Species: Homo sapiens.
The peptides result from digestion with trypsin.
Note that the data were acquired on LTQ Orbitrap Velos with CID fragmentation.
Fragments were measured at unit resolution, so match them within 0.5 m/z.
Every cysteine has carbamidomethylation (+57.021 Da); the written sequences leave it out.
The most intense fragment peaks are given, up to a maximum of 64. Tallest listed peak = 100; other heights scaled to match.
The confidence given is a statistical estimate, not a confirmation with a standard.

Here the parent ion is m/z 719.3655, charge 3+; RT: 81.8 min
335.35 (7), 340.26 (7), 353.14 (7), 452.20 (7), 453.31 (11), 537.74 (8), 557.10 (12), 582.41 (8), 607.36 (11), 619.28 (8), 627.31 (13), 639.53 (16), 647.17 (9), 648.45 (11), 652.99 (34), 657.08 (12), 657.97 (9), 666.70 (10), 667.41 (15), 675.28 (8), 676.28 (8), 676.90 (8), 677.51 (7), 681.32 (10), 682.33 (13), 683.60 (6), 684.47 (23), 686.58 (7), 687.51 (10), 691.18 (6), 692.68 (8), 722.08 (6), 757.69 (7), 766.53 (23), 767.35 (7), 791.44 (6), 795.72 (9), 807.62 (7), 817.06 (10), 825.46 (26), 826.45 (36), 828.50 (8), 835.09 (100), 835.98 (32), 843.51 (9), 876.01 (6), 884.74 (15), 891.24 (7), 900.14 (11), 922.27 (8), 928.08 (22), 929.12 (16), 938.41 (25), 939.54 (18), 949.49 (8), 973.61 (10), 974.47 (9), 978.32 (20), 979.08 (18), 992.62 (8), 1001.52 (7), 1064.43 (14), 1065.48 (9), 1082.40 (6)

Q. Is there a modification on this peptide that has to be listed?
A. Yes, the peptide has a heavy SILAC label on K11 and a heavy SILAC label on K19.

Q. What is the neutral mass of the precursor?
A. Result 2155.075 Da; calc: (m/z − 1.00728) × 3.

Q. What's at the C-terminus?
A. Lysine [K].

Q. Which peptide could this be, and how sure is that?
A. {"EATSVHDLNDK(+8.01)LENEIANK(+8.01)": "high"}

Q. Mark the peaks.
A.
835.09 y14^2
825.46 y7
938.41 y8
766.53 y13^2
928.08 y16^2
939.54 y8 iso1
884.74 y15^2
557.10 y14^3
453.31 y4
607.36 b6-H2O
900.14 b16-H2O^2
666.70 b12^2
843.51 b15-H2O^2
949.49 b9-H2O
619.28 y16^3
582.41 y5
992.62 b18-H2O^2
537.74 y9^2
1001.52 b18^2
340.26 y3
1082.40 b10

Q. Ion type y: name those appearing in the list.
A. y3, y4, y5, y7, y8, y9, y13, y14, y15 and y16.

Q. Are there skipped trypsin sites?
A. Zero missed sites.